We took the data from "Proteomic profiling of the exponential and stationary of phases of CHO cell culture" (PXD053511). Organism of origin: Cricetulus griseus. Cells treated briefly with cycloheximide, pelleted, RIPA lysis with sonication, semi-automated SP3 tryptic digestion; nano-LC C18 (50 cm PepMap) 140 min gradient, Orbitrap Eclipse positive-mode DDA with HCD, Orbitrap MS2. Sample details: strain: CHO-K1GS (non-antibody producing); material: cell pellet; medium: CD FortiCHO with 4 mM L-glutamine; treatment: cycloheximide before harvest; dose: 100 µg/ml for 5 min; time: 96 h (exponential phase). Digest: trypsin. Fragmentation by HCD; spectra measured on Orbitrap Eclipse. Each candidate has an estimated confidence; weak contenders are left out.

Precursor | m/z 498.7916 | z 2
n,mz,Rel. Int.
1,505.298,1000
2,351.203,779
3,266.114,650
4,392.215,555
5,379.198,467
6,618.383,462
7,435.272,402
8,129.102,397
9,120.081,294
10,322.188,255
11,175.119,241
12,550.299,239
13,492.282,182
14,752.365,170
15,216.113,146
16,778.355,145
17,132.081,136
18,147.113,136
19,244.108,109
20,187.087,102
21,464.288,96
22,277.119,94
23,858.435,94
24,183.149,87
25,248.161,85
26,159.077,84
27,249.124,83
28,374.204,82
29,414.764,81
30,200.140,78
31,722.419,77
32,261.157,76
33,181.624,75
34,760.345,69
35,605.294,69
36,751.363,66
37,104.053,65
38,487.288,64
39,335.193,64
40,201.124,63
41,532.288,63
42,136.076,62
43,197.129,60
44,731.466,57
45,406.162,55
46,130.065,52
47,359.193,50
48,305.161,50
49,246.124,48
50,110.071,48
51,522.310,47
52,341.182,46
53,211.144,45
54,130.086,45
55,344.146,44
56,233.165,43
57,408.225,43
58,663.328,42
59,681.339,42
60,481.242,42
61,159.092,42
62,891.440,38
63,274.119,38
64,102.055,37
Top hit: [Gln->pyro-Glu]-QGPLLIGSTK
Match confidence: confident
Also possible: none
Modified residues: cyclisation to pyroglutamate on the N-terminus | Formula: C45H77N11O14 | Calculated monoisotopic mass: 995.5651 Da | Precursor mass error: +3.5 ppm | Share of listed intensity explained: 56% | Cleavages seen: 8 of 9 | Measured neutral mass: 995.569 Da | Residues whose order the peaks leave open: Q1-G2
What each peak is: [(147.113, "y1"), (248.161, "y2"), (335.193, "y3"), (392.215, "y4"), (505.298, "y5"), (618.383, "y6"), (731.466, "y7"), (414.764, "y8²⁺"), (266.114, "b3"), (379.198, "b4"), (492.282, "b5"), (129.102, "y1-H2O"), (130.086, "y1-NH3"), (374.204, "y4-H2O"), (487.288, "y5-H2O"), (351.203, "a4"), (464.288, "a5"), (183.149, "internal-PL-CO"), (211.144, "internal-PL"), (359.193, "internal-IGST")]